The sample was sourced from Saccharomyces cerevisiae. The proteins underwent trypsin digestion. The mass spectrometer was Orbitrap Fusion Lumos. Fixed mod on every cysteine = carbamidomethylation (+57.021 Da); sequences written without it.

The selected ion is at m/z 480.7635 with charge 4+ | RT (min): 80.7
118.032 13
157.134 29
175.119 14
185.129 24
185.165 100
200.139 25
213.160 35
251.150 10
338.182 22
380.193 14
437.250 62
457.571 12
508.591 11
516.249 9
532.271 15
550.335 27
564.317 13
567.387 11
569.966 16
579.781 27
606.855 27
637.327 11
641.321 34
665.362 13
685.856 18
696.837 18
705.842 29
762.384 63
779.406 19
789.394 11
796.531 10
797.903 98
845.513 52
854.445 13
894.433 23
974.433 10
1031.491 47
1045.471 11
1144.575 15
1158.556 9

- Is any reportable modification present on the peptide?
  None.

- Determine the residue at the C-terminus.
  That is arginine (R).

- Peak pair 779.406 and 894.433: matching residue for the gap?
  The gap equals 115.027 and corresponds to aspartate (D), which has a residue mass of 115.027.

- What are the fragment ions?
  175.119: y1, 338.182: y2, 437.250: y3, 550.335: y4, 665.362: y5, 779.406: y6, 894.433: y7, 1031.491: y8, 516.249: y8^2+, 1144.575: y9, 641.321: y10^2+, 705.842: y11^2+, 762.384: y12^2+, 508.591: y12^3+, 797.903: y13^2+, 532.271: y13^3+, 854.445: y14^2+, 569.966: y14^3+, 213.160: b2, 685.856: b12^2+, 457.571: b12^3+, 696.837: y11-18^2+, 789.394: y13-17^2+, 185.165: a2, 157.134: int. LA-28, 185.129: int. LA, 251.150: int. HL, 380.193: int. LEH

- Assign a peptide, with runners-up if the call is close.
  LVLALEHLHDNDIVYR
Estimated probability: 0.99

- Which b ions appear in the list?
  b2 and b12.

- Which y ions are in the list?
  y1, y2, y3, y4, y5, y6, y7, y8, y9, y10, y11, y12, y13 and y14.

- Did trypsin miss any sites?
  Zero missed sites.